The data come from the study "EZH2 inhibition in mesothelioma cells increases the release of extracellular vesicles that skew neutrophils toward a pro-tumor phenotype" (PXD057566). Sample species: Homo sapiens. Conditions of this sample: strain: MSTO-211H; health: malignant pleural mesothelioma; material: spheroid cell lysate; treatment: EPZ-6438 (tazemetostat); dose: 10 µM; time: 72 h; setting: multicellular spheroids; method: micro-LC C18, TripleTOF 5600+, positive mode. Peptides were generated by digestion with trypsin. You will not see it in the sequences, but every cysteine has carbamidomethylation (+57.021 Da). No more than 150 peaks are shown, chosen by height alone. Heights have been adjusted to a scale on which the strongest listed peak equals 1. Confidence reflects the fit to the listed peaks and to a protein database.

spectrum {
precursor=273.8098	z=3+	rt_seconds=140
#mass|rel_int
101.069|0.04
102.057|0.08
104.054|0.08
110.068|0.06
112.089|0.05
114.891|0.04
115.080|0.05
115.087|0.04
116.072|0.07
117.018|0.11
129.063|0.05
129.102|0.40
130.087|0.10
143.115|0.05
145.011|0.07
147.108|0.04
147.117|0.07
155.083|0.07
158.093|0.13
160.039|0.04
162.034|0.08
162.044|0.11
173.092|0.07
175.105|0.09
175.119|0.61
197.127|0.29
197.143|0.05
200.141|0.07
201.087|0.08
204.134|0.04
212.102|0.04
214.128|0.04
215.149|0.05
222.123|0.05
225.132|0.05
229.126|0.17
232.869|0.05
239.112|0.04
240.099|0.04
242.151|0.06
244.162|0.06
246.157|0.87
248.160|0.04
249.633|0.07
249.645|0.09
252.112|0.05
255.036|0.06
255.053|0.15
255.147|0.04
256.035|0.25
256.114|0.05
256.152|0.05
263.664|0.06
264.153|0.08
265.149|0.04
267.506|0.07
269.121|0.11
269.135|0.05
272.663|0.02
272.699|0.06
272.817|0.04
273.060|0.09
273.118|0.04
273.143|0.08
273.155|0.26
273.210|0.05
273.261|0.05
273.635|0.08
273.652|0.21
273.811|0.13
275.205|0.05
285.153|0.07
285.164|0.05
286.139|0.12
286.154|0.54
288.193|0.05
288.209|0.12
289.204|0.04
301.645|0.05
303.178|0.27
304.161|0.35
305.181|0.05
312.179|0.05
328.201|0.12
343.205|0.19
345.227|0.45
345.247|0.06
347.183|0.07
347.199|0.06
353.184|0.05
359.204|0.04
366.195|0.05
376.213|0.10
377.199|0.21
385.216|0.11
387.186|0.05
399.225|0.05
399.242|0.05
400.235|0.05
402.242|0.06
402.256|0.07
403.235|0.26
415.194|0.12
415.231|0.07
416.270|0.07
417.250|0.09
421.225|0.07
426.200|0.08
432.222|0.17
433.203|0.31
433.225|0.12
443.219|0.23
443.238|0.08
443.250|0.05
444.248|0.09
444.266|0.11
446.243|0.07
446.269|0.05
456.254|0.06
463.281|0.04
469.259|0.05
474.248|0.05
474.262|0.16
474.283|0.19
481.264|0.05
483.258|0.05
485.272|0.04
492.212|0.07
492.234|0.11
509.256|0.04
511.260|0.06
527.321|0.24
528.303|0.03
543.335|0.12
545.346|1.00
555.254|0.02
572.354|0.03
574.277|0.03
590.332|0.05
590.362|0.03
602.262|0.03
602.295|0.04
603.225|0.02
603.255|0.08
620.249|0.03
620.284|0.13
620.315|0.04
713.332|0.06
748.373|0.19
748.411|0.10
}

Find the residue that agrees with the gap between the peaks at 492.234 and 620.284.
Measured gap 128.050 versus residue mass 128.059: a match to glutamine (Q).

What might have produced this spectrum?
AKQDMAR
Certainty: confident, 99%
Also possible: none

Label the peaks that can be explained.
- 104.05: imm(M)
- 112.09: imm(R-NH3)
- 158.09: y1-NH3+
- 175.12: y1+
- 200.14: b2+
- 229.13: y2-NH3+
- 246.16: y2+
- 273.81: parent+++
- 301.65: y5-H2O++
- 328.20: b3+
- 377.20: y3+
- 415.23: a4+
- 426.20: b4-NH3+
- 443.22: b4+
- 492.23: y4+
- 574.28: b5+
- 602.26: y5-H2O+
- 603.26: y5-NH3+
- 620.28: y5+
- 748.37: y6+

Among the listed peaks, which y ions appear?
y1, y2, y3, y4, y5 and y6.

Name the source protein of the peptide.
Keratin, type II cytoskeletal 75 (KRT75, O95678), residues 423 to 429 (not unique: other genes encoding it, 4).